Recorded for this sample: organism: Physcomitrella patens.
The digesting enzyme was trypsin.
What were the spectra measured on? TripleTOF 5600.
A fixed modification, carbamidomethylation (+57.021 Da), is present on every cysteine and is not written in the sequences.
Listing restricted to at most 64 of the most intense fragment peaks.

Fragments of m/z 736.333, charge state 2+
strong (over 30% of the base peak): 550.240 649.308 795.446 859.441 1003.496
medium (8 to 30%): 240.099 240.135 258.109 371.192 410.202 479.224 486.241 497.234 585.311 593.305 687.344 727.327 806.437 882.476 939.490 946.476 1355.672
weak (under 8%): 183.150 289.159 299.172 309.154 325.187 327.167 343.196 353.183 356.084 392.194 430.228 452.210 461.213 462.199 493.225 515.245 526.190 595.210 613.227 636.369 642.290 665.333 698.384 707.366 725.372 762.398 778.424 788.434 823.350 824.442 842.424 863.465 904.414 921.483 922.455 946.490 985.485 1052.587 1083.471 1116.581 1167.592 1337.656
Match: STS(ph)LGSPIVGGM(ox)NR, probability 90%
PTMs: phosphorylation on S3 and oxidation on M12
Calculated mass: 1470.6538 Da
Matched intensity: 71%
Backbone bonds with an ion: 10 of 13
Precursor neutral mass: 1470.651 Da
Fragment assignments: 859.44: y8; 550.24: y5; 1003.50: y10; 795.45: y8-CH4SO; 649.31: y6; 946.48: y9; 486.24: y5-CH4SO; 585.31: y6-CH4SO; 371.19: b4-H3PO4; 593.31: y12-H3PO4²⁺; 687.34: p-H3PO4²⁺; 727.33: p-H2O²⁺; 882.48: y9-CH4SO; 258.11: b3-H3PO4; 493.23: y4; 595.21: b6-H2O; 985.49: y10-H2O; 515.25: b6-H3PO4; 762.40: y7; 430.23: y8²⁺; 1116.58: y11; 613.23: b6; 1052.59: y11-CH4SO; 824.44: b9-H3PO4; 725.37: b8-H3PO4; 526.19: b5; 356.08: b3; 904.41: b9-H2O; 823.35: b8; 642.29: y12²⁺; 289.16: y2; 842.42: y8-NH3